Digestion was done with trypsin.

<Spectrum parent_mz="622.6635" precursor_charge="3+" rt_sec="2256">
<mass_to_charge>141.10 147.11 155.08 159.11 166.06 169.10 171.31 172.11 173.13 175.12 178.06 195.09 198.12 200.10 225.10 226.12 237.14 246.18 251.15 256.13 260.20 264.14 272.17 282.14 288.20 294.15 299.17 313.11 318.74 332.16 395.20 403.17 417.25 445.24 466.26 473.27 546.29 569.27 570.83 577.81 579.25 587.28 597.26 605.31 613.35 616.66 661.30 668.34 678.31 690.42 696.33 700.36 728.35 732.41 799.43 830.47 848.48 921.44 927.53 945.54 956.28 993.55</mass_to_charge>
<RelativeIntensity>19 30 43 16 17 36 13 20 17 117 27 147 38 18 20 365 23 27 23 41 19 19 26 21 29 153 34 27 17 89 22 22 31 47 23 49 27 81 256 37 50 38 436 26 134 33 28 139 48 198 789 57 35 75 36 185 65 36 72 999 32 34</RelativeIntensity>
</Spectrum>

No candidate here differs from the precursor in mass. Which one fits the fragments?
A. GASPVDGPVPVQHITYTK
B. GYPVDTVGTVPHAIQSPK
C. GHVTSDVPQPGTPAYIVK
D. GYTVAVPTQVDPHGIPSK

C, peptide GHVTSDVPQPGTPAYIVK. b and y ions matched in the spectrum: 1 for A, 1 for B, 12 for C and 1 for D.

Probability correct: 99%
Annotated peaks: y(1) = 147.11, y(2) = 246.18, y(6) = 690.42, y(8) = 848.48, y(9) = 945.54, y(9)++ = 473.27, b(2) = 195.09, b(3) = 294.15, b(4) = 395.20, b(6) = 597.26, b(7) = 696.33, b(9) = 921.44, y(8)-H2O = 830.47, y(9)-H2O = 927.53, b(6)-H2O = 579.25, b(7)-H2O = 678.31, a(7) = 668.34, prec-H2O+++ = 616.66, PA-CO internal = 141.10, PG internal = 155.08, PA internal = 169.10, PQ-CO internal = 198.12, PQ internal = 226.12, HV internal = 237.14, PGT internal = 256.13, PAY internal = 332.16, PAYI internal = 445.24, PGTPAY internal = 587.28